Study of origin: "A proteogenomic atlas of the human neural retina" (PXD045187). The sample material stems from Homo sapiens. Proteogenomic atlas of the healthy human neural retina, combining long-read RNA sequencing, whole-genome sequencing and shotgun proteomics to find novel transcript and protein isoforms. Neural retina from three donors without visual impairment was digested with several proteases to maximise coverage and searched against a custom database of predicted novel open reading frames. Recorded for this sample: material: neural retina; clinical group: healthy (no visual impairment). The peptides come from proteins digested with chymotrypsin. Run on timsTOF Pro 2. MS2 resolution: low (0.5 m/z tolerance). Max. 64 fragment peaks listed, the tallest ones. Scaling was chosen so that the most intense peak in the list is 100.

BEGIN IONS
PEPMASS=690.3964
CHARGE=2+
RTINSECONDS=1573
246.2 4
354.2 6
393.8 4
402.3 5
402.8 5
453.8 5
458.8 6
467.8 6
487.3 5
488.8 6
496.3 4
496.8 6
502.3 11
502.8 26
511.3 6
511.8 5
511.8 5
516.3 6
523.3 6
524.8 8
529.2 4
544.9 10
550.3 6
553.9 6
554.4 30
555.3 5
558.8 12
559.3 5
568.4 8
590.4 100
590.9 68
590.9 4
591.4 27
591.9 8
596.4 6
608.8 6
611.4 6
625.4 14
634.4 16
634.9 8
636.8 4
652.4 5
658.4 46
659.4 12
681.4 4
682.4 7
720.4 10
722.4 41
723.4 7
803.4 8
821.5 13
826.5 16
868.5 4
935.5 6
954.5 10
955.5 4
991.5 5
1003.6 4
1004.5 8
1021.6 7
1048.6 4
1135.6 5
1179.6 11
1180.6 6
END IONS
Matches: {"SLPKQPAPTTIGGL": "very high, 99%"}
Modified residues: none
Elemental formula: C62H106N16O19
Monoisotopic mass: 1378.7820 Da
Precursor mass error: -2.7 ppm
Backbone bonds with an ion: 6 of 13
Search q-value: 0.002
Organism: Homo sapiens
Order not fixed by the main ion series: S1-L2, P3-K4, P6-A7, P8-T10, G12-L14
Annotation:
246.2 y3
658.4 y7
826.5 y9
954.5 y10
1179.6 y12
590.4 y12²⁺
554.4 b5
722.4 b7
1021.6 b10
634.4 b6-NH3
1003.6 b10-H2O
1004.5 b10-NH3
502.3 b10-H2O²⁺
558.8 b11-H2O²⁺
681.4 parent-H2O²⁺
555.3 b5 iso1
659.4 y7 iso1
723.4 b7 iso1
955.5 y10 iso1
1180.6 y12 iso1